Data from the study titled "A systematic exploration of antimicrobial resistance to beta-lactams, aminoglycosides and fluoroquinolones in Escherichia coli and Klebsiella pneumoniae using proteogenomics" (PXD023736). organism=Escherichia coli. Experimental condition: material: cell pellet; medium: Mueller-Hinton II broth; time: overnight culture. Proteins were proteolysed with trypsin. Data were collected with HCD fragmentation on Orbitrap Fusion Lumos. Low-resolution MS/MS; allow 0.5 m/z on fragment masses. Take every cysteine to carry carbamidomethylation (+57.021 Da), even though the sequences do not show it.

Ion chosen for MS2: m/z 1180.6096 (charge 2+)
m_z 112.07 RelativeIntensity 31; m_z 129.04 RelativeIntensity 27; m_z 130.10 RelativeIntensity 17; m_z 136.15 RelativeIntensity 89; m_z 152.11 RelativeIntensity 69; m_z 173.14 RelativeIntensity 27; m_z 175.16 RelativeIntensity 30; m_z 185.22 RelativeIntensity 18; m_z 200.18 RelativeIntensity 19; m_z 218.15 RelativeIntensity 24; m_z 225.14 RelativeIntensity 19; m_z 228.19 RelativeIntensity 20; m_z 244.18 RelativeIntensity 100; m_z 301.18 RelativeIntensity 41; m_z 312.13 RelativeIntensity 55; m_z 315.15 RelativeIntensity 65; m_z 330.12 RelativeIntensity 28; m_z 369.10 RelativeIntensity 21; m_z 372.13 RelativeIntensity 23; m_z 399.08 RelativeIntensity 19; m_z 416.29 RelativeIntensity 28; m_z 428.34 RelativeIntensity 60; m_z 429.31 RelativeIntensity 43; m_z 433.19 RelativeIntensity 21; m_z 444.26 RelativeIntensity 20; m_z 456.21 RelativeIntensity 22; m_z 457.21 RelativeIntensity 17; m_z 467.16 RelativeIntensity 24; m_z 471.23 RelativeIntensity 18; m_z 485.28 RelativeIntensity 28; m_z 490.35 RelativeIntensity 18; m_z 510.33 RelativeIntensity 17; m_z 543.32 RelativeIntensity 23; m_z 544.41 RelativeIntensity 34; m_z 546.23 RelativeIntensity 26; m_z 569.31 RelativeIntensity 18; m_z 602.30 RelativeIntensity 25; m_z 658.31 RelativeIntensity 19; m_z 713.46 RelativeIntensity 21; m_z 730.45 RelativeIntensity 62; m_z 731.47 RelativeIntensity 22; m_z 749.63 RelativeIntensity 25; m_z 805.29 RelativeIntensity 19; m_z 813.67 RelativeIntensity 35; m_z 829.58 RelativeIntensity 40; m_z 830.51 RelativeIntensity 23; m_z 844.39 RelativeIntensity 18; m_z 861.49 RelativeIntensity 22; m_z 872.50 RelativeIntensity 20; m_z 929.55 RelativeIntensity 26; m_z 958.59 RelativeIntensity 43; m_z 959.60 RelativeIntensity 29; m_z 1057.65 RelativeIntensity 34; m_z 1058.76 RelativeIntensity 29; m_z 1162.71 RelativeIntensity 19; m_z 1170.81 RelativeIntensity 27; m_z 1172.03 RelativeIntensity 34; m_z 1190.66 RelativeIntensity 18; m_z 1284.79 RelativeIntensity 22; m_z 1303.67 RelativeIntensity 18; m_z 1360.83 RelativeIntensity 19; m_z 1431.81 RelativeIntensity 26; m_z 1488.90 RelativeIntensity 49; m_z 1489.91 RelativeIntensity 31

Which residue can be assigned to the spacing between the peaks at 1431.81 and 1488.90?
Gap: 57.09 | Match: glycine (G) | Residue mass: 57.02

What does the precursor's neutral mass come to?
2359.205 Da, the result of (m/z minus 1.00728) times 2.

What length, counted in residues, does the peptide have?
22 amino acid residues.

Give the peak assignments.
244.18 → b3
136.15 → imm. Y
315.15 → b4
730.45 → y6
428.34 → b5
1488.90 → y13
958.59 → y8
829.58 → y7
813.67 → y14++
544.41 → y4
1057.65 → y9
1172.03 → parent-H2O++
1489.91 → y13 iso1
959.60 → y8 iso1
416.29 → y3
485.28 → b6
173.14 → b2
1170.81 → y10
929.55 → b10
1431.81 → y12
830.51 → y7 iso1
731.47 → y6 iso1
1284.79 → y11
713.46 → y6-NH3
872.50 → b9
1303.67 → b13
844.39 → a9
1190.66 → b12

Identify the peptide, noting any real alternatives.
DGAALGYSHGFNIVEVGEQIRK
Est. probability: 0.99

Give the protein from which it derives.
Ketol-acid reductoisomerase (NADP(+)) (ilvC, P58256), residues 124 to 145.

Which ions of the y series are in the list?
y3, y4, y6, y7, y8, y9, y10, y11, y12, y13 and y14.